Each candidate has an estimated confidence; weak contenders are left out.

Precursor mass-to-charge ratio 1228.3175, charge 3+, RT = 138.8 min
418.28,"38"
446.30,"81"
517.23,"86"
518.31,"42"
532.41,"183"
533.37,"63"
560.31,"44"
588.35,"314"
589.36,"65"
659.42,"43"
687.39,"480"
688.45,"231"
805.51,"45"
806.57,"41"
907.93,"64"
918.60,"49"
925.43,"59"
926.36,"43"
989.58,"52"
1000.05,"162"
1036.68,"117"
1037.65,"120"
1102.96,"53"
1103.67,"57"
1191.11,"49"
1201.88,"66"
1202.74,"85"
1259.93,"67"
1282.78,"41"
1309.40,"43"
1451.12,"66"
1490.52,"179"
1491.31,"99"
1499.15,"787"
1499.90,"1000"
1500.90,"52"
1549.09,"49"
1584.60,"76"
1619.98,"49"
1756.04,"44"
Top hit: (+229.16)-SEAAVPPWVDTNDEETIQQQILALSADK(+229.16)R
Estimated probability: 90%
Modified residues: a TMT 6/10/11-plex tag on the N-terminus and a TMT 6/10/11-plex tag on K28
Precursor mass error: +1.4 ppm
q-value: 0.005
Neutral mass: 3681.931 Da
Stretches of unproven order: S1-E2, P6-D10, T11-D13, E14-L22, S25-D27, K28-R29
Annotation: y2 (532.41) | y5 (805.51) | y6 (918.60) | y7 (989.58) | y16^2+ (1036.68) | y19^2+ (1201.88) | y24^2+ (1499.15) | b2 (446.30) | b3 (517.23) | b4 (588.35) | b5 (687.39) | y24-NH3^2+ (1490.52) | a2 (418.28) | a4 (560.31) | a5 (659.42) | y2 isotope (533.37) | b4 isotope (589.36) | b5 isotope (688.45)

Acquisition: The biological material was derived from Homo sapiens. Sample details: fraction: 2. Peptides were produced with trypsin as the protease. Peptides were fragmented with CID and the spectra were recorded on Orbitrap Fusion Lumos. Expect fragment mass errors of up to 0.5 m/z.